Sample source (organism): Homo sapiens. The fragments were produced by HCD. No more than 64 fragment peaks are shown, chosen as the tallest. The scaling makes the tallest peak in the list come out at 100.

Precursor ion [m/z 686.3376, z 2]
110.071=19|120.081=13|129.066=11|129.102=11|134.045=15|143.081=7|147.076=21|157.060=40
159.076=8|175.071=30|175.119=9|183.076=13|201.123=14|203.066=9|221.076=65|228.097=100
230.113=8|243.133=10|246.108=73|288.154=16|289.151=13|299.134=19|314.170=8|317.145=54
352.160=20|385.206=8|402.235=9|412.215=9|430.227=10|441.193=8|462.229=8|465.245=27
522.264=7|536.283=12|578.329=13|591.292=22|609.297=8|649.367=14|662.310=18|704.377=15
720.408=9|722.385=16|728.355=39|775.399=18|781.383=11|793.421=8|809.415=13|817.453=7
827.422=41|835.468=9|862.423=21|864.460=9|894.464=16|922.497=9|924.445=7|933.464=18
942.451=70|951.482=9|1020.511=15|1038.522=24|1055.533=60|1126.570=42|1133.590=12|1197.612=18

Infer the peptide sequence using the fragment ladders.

The precursor ion at m/z 686.3376 carries charge 2+, so its neutral mass is 1370.661 Da.

From a start of water plus a proton (19.018), the y ions read from the C-terminal end:
y1 134.045: +115.027 = D
y2 221.076: +87.031 = S
y? 591.292: +370.216 = an unresolved gap
y? 728.355: +137.063 = H
y? 827.422: +99.067 = V
y? 942.451: +115.029 = D
y? 1055.533: +113.082 = L/I
y? 1126.570: +71.037 = A
y? 1197.612: +71.042 = A
Delta (MH+ - last y): 174.06 = a mass that would fit S + S

b ladder (N-terminus first), start = proton (1.007):
b2 175.071: +174.064 = a mass that would fit S + S
b3 246.108: +71.037 = A
b4 317.145: +71.037 = A
b5 430.227: +113.082 = L/I
b? 781.383: +351.156 = an unresolved gap
b? 894.464: +113.081 = L/I
b? 951.482: +57.018 = G
b? 1038.522: +87.040 = S
Gap between the last b ion and the whole peptide (MH+, less water): 315.14 = maybe E + W; order not shown

From b 1038.522, y 221.076 and the neutral mass: 113.08 = L/I

These steps get as far as [174.064]AALDVHLGSLSD, leaving the gaps open. Read L as L or I.

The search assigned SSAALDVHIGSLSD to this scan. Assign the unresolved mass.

The gap of 174.064 is SS, calculated 174.064.
Total: 1370.668 Da calculated, 1370.661 Da from the precursor.

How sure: secure
What each peak is: {"imm. H": 110.07, "y1": 134.05, "AA internal": 143.08, "a2": 147.08, "b2-H2O": 157.06, "SA internal": 159.08, "b2": 175.07, "SL internal": 201.12, "y2-H2O": 203.07, "y2": 221.08, "b3-H2O": 228.10, "SAA internal": 230.11, "b3": 246.11, "SLS internal": 288.15, "a4": 289.15, "b4-H2O": 299.13, "b4": 317.15, "DVH internal": 352.16, "a5": 402.24, "b5-H2O": 412.22, "b5": 430.23, "LDVH internal": 465.25, "y6": 591.29, "y7": 728.36, "b8": 781.38, "y8-H2O": 809.42, "y8": 827.42, "b9": 894.46, "y9-H2O": 924.45, "y9": 942.45, "b10": 951.48, "b11-H2O": 1020.51, "b11": 1038.52, "y10": 1055.53, "y11": 1126.57, "b12-H2O": 1133.59, "y12": 1197.61}